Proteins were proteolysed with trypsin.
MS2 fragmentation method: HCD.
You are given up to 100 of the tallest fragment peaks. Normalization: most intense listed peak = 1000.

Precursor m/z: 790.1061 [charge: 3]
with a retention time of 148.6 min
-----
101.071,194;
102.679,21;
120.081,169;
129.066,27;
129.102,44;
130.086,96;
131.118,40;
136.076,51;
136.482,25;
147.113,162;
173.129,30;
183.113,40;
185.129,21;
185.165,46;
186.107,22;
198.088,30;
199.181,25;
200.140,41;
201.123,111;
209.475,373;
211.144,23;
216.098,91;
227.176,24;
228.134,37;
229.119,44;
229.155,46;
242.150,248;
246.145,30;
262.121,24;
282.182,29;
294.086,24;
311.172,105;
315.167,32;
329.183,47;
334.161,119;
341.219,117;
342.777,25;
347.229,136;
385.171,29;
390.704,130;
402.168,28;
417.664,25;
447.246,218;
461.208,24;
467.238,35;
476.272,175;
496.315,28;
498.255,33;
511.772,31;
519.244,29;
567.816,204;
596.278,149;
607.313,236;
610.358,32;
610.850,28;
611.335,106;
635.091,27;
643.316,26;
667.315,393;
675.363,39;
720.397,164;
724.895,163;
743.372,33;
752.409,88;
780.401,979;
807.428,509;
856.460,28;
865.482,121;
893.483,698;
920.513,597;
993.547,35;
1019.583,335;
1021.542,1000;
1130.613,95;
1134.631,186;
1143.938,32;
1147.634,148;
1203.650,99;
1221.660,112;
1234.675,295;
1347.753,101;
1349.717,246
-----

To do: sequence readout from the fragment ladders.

Precursor (3+) at m/z 790.1061: neutral mass 2367.296 Da.

y series, read from the C-terminus, starting from water plus a proton (19.018):
y1 147.113: +128.095 = K
y3 347.229: +200.116 = a gap that fits L/I + S, or T + V (order open)
y4 476.272: +129.043 = E
y5 607.313: +131.041 = M
y6 720.397: +113.084 = L/I
y7 807.428: +87.031 = S
y8 920.513: +113.085 = L/I
y9 1019.583: +99.070 = V
y10 1147.634: +128.051 = Q
y11 1234.675: +87.041 = S
y12 1347.753: +113.078 = L/I
Last y ion to whole peptide (MH+): 1020.55 = unidentified residues

b ions in order from the N-terminus, measured from a proton (1.007):
b? 467.238: +466.231 = unidentified residues
b? 596.278: +129.040 = E
b? 667.315: +71.037 = A
b? 780.401: +113.086 = L/I
b? 893.483: +113.082 = L/I
b? 1021.542: +128.059 = Q
b? 1134.631: +113.089 = L/I
b? 1221.660: +87.029 = S
b? 1349.717: +128.057 = Q

These steps get as far as [466.231]EALLQLSQVLSLME[200.116]K, leaving the gaps open. Any L could be I.

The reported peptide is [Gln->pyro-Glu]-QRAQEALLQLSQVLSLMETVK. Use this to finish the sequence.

[Gln->pyro-Glu]-QRAQ weighs 466.229, for the gap of 466.231.
TV weighs 200.116, for the gap of 200.116.
Calculated mass 2367.283 Da; observed 2367.296 Da.

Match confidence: 99%
Peak identities: imm(Q) = 101.07, y(1)-H2O = 129.10, y(1)-NH3 = 130.09, y(1) = 147.11, int LS-CO = 173.13, int LS-H2O = 183.11, int AL = 185.13, int SQ-H2O = 198.09, int LL-CO = 199.18, int QV-CO = 200.14, int LS = 201.12, int SQ = 216.10, int LL = 227.18, int QV = 228.13, y(2)-NH3 = 229.16, int LQ = 242.15, int QLS-H2O = 311.17, int SQV = 315.17, int QLS = 329.18, b(6)++ = 334.16, int QVL = 341.22, y(3) = 347.23, b(7)++ = 390.70, b(8)++ = 447.25, int SLME = 461.21, b(4) = 467.24, y(4) = 476.27, b(10)++ = 567.82, b(5) = 596.28, y(5) = 607.31, b(11)++ = 611.34, b(6) = 667.32, b(12)++ = 675.36, y(6) = 720.40, b(13)++ = 724.90, a(7) = 752.41, b(7) = 780.40, y(7) = 807.43, b(8) = 893.48, y(8) = 920.51, a(9) = 993.55, y(9) = 1019.58, b(9) = 1021.54, y(10)-NH3 = 1130.61, b(10) = 1134.63, y(10) = 1147.63, b(11)-H2O = 1203.65, b(11) = 1221.66, y(11) = 1234.68, y(12) = 1347.75, b(12) = 1349.72